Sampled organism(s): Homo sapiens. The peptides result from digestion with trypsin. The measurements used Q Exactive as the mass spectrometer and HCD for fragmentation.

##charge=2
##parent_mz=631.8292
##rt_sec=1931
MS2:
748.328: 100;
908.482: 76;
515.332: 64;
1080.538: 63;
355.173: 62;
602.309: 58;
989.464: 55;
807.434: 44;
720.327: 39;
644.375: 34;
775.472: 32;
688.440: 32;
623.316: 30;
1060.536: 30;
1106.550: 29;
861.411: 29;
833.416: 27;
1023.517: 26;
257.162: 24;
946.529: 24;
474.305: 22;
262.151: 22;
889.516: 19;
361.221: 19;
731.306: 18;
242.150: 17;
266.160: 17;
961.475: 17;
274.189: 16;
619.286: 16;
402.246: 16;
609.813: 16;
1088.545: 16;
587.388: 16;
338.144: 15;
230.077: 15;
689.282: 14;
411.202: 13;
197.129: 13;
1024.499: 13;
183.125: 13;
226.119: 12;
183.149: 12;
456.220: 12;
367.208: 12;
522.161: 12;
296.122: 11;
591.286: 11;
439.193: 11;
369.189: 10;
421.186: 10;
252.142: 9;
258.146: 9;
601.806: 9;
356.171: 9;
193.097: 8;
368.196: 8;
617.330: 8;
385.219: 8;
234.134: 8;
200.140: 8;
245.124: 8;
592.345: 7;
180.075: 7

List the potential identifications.
[+26.0157]-RGDTYELQVR
Chance of being right: 0.90

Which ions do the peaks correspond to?
b_1	183.125
int LQ	242.150
y_2-17	257.162
y_2	274.189
b_3-17	338.144
b_3	355.173
y_3-17	385.219
y_3	402.246
b_4-17	439.193
b_4	456.220
y_4	515.332
a_5	591.286
b_5	619.286
precursor-17^2	623.316
y_5	644.375
b_6-17	731.306
b_6	748.328
y_6	807.434
a_7	833.416
b_7	861.411
y_7	908.482
a_8	961.475
b_8	989.464
y_8	1023.517
y_9	1080.538
b_9	1088.545

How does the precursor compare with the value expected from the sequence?
Calculation gives m/z 631.8280, hence an error of +1.9 ppm.

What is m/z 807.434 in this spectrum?
m/z 807.434 is assigned as y_6, that is, the last 6 residues (YELQVR), charge 1+.

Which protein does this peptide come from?
Dolichyl-diphosphooligosaccharide--protein glycosyltransferase subunit MAGT1 (MAGT1, Q9H0U3), residues 150 to 159.